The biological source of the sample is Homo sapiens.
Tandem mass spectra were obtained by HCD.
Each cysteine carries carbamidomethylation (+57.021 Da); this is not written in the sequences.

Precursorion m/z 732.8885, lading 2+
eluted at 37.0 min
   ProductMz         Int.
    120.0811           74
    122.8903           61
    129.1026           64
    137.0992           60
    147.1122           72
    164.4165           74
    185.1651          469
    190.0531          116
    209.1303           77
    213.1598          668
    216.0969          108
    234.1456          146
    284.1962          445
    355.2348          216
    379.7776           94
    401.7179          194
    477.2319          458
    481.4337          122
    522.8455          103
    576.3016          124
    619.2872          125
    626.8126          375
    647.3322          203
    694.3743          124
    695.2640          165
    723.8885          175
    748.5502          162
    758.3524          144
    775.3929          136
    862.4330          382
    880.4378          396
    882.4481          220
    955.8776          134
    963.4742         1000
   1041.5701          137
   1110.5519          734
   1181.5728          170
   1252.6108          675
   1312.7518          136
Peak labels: 120.0811 -> imm F; 129.1026 -> y1-H2O; 147.1122 -> y1; 185.1651 -> a2; 213.1598 -> b2; 216.0969 -> int(SQ); 234.1456 -> y2; 284.1962 -> b3; 355.2348 -> b4; 477.2319 -> y4; 576.3016 -> y5; 626.8126 -> y12^2; 647.3322 -> y6; 723.8885 -> prec-H2O^2; 775.3929 -> y7; 862.4330 -> y8; 963.4742 -> y9; 1110.5519 -> y10; 1181.5728 -> y11; 1252.6108 -> y12
Suggested sequence: IVAAFTSQAVDQSK 99%
Mods: none
Formula: C64H105N17O22
Precursor error: +0.3 ppm
Intensity explained: 72%
Cleavages seen: 11 of 13
Protein match: Conserved oligomeric Golgi complex subunit 7 (COG7, P83436)
Species: Homo sapiens
Order not fixed by the main ion series: I1-V2, D11-Q12